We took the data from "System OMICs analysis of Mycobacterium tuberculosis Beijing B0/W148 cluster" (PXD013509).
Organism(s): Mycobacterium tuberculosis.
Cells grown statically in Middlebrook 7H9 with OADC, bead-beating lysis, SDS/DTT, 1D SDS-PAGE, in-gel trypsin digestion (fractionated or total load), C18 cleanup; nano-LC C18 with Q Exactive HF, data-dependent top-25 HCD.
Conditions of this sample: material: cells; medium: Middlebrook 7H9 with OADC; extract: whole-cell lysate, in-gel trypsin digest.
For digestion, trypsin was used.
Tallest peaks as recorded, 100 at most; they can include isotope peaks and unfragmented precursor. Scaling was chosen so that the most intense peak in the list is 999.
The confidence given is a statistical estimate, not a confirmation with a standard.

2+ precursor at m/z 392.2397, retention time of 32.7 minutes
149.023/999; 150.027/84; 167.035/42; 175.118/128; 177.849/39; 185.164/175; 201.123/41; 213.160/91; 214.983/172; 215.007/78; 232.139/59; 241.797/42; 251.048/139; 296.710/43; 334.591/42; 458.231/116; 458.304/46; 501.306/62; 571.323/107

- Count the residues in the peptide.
  It contains 7 residues.

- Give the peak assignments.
  * 175.118 = y1
* 185.164 = a2
* 213.160 = b2
* 232.139 = y2
* 458.231 = y4
* 571.323 = y5

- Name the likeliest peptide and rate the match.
  * LVIPEGR	0.95

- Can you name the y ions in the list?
  y1, y2, y4 and y5.